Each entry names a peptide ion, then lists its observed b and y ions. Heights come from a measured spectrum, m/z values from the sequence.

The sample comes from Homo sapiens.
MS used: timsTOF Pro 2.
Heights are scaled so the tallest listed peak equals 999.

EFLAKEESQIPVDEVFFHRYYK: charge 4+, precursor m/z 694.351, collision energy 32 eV
'277.118','357' b2
'310.176','332' y2
'383.703','444' y5++
'457.238','341' y6++
'461.239','329' b4
'473.239','195' y3
'531.759','382' b9++
'580.306','379' y8++
'589.334','354' b5
'629.341','31' y4
'644.827','366' y9++
'702.341','500' y10++
'751.875','521' y11++
'766.399','130' y5
'800.401','999' y12++
'856.943','465' y13++
'857.930','332' b15++
'913.468','307' y6
'920.973','329' y14++
'934.452','192' b8
'964.489','223' y15++
'1029.010','28' y16++
'1060.536','329' y7
'1062.510','233' b9
'1093.531','388' y17++
'1157.579','189' y18++
'1159.605','233' y8
'1175.594','276' b10
'1288.647','164' y9
'1403.674','143' y10

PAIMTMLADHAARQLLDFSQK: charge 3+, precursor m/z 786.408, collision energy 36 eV
'282.181','638' b3
'362.203','632' y3
'413.222','510' b4
'509.272','457' y4
'514.269','313' b5
'624.299','388' y5
'645.310','420' b6
'707.383','696' y12++
'800.416','330' y14++
'829.431','244' b8
'856.958','728' y15++
'867.463','324' b16++
'922.478','542' y16++
'924.977','983' b17++
'973.002','999' y17++
'998.511','441' b18++
'1038.522','728' y18++
'1095.064','755' y19++
'1130.583','383' y20++
'1134.627','319' y9
'1205.664','207' y10

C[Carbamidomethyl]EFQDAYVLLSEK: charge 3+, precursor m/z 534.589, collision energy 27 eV
'290.081','382' b2
'363.187','387' y3
'476.271','401' y4
'565.208','323' b4
'589.356','514' y5
'680.234','490' b5
'688.424','999' y6
'751.272','700' b6
'851.487','279' y7
'914.335','676' b7

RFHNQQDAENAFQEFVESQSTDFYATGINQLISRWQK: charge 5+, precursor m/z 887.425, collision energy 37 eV
'441.236','488' b3
'555.279','460' b4
'620.776','359' b10++
'656.295','474' b11++
'722.407','520' y12++
'729.829','659' b12++
'793.858','327' b13++
'839.457','309' y14++
'858.380','626' b14++
'931.914','442' b15++
'970.505','304' y16++
'981.448','327' b16++
'1021.029','465' y17++
'1045.969','640' b17++
'1064.545','999' y18++
'1089.485','460' b18++
'1128.574','603' y19++
'1172.090','465' y20++
'1172.653','249' y9
'1236.611','354' y21++
'1286.146','124' y22++
'1342.759','193' y11
'1424.201','331' y24++
'1443.807','244' y12

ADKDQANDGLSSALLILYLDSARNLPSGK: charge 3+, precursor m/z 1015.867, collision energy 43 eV
'388.219','999' y4
'558.252','289' b5
'629.289','318' b6
'660.849','770' y12++
'717.391','451' y13++
'743.332','318' b7
'858.359','229' b8
'944.986','74' b18++
'1009.568','777' y19++
'1028.464','525' b10
'1044.543','252' y10
'1094.620','451' y21++
'1244.674','918' y24++
'1320.691','266' y12
'1366.217','621' y26++
'1433.775','229' y13
'1612.818','74' b16

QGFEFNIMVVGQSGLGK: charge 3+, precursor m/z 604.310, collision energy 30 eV
'373.214','999' y8++
'461.272','465' y5
'609.267','371' b5
'646.352','415' y7
'723.310','446' b6
'745.420','754' y8
'836.394','502' b7
'844.489','232' y9
'967.434','421' b8
'975.529','654' y10
'1066.503','446' b9

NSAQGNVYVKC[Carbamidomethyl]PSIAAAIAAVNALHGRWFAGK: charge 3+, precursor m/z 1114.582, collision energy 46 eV
'572.242','405' b6
'671.311','442' b7
'821.442','630' y7
'834.374','760' b8
'933.442','550' b9
'1043.541','130' b21++
'1141.105','536' y22++
'1142.622','319' y10
'1205.152','203' y23++
'1254.686','166' y24++
'1336.218','999' y25++
'1355.733','442' y12
'1385.752','644' y26++
'1598.317','65' b31++

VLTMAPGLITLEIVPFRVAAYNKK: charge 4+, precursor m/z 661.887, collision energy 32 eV
'314.207','700' b3
'397.232','721' y7++
'516.285','523' b5
'552.314','319' y4
'597.343','979' y10++
'623.351','659' y5
'646.877','999' y11++
'670.359','510' b7
'694.388','707' y6
'703.419','578' y12++
'767.941','918' y13++
'783.443','496' b8
'824.483','476' y14++
'875.007','741' y15++
'896.527','387' b9
'931.549','564' y16++
'1065.128','618' y19++
'1096.626','727' y9
'1100.646','911' y20++
'1239.702','401' b12
'1534.874','421' y13

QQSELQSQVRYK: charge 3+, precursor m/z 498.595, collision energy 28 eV
'310.176','636' y2
'454.751','999' y7++
'466.277','337' y3
'473.199','513' b4
'511.293','753' y8++
'565.346','960' y4
'575.814','467' y9++
'619.330','940' y10++
'674.336','58' b11++
'693.404','409' y5
'714.342','500' b6
'780.436','616' y6
'908.495','363' y7
'929.432','357' b8

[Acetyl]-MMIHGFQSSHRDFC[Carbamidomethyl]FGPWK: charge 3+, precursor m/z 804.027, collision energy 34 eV
'305.099','644' b2
'555.242','521' b4
'634.335','767' y5
'759.332','456' b6
'762.346','174' y12++
'826.375','731' y13++
'928.420','999' y15++
'996.950','615' y16++
'1053.492','637' y17++
'1132.485','622' b18++